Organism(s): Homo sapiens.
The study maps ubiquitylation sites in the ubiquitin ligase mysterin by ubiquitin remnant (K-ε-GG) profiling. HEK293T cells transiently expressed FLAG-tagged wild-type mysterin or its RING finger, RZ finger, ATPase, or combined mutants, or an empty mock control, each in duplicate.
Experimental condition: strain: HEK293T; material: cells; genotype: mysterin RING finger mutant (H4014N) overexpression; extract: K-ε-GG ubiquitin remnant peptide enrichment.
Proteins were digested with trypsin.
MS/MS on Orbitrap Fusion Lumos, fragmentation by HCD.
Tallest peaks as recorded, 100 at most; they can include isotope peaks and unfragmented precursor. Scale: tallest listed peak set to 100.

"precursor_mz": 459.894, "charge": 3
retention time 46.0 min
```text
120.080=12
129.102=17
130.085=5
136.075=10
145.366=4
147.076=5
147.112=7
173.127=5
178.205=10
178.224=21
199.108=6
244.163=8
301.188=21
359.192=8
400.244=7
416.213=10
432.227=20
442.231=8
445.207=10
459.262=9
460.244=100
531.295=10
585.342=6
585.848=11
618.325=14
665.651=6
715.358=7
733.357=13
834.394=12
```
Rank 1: DK(+114.04)SVTDSVMGPK (99%)
Chemical formula: C56H96N16O22S
Theoretical neutral mass: 1376.6606 Da
Explained intensity: 38%
Protein: Apoptotic protease-activating factor 1 (APAF1, O14727)
Neutral mass: 1376.660 Da
Peak labels: y1-H2O = 129.102; y1-NH3 = 130.085; y1 = 147.112; y2 = 244.163; y3 = 301.188; y4 = 432.227; b3 = 445.207; y5 = 531.295; y6 = 618.325; y7-H2O = 715.358; y7 = 733.357; y8 = 834.394